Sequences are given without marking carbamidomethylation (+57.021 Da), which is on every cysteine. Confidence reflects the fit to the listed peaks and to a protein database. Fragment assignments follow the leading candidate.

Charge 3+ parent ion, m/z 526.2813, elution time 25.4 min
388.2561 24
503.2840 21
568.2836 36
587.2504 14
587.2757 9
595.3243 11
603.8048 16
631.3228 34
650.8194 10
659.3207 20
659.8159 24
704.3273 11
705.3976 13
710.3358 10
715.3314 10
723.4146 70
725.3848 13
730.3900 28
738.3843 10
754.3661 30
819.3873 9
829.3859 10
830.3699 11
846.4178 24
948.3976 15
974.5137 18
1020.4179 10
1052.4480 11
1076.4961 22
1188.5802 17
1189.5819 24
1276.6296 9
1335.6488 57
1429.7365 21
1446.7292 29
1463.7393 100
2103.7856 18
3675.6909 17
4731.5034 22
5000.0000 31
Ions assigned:
y3+ 388.2561
y4+ 503.2840
y10++ 603.8048
y11-H2O++ 659.3207
y11-NH3++ 659.8159
y7-NH3+ 829.3859
y7+ 846.4178
y8+ 974.5137
y10-H2O+ 1188.5802
b10+ 1189.5819
y11+ 1335.6488
y12-NH3+ 1446.7292
y12+ 1463.7393
Assignment: IKETMKDVEDLQK (99%)
Elemental formula: C67H117N17O24S | Precursor error: +2.7 ppm | Matched intensity: 43% | Neutral mass: 1575.822 Da | Order taken from the database: T4-M5, D7-E9, L11-K13

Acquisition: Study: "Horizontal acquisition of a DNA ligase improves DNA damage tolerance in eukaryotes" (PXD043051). Sample origin: Adineta vaga. Sample details: material: whole animal soluble protein extract. Digested with trypsin. Which instrument? timsTOF Pro.